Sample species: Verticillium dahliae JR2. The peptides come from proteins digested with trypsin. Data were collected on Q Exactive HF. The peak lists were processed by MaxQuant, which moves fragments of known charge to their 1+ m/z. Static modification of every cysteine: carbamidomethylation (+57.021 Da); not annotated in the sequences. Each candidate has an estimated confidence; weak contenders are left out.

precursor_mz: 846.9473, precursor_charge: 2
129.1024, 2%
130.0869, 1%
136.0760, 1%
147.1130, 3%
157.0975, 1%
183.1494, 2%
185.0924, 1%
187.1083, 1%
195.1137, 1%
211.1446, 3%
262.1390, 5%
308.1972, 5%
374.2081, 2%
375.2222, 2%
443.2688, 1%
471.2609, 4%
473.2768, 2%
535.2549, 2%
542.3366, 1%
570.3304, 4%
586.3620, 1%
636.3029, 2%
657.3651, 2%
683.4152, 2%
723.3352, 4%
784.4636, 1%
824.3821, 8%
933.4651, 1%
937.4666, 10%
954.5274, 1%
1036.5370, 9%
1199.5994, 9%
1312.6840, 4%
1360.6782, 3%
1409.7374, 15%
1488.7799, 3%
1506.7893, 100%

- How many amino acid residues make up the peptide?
  15 amino acid residues.

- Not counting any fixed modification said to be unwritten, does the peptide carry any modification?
  None to report.

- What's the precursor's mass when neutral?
  Multiplying (m/z − 1.00728) by 2 gives a neutral mass of 1691.880 Da.

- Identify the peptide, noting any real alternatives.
  VSPPLYVLTSTCLDK
How sure: confident, 99%

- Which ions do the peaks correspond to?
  {"147.1130": "y1 +K", "262.1390": "y2 +D", "375.2222": "y3 +L", "535.2549": "y4 +C", "636.3029": "y5 +T", "723.3352": "y6 +S", "824.3821": "y7 +T", "937.4666": "y8 +L", "1036.5370": "y9 +V", "1199.5994": "y10 +Y", "1312.6840": "y11 +L", "1409.7374": "y12 +P", "1506.7893": "y13 +P", "187.1083": "b2 +VS", "657.3651": "b6", "129.1024": "y1-18", "130.0869": "y1-17", "1488.7799": "y13-18", "157.0975": "int. SP-28", "183.1494": "int. PL-28", "185.0924": "int. SP", "195.1137": "int. PP", "211.1446": "int. PL", "308.1972": "int. PPL", "374.2081": "int. PLY", "471.2609": "int. PPLY", "473.2768": "int. PLYV", "570.3304": "int. PPLYV", "586.3620": "int. PLYVL", "683.4152": "int. PPLYVL", "136.0760": "Y immonium"}

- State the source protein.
  Eukaryotic translation initiation factor 2 subunit alpha (BJF96_g7903, A0A2J8BVP1), residues 226 to 240.

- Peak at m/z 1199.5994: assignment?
  m/z 1199.5994 is due to y10, that is, the last 10 residues (YVLTSTCLDK), charge 1+.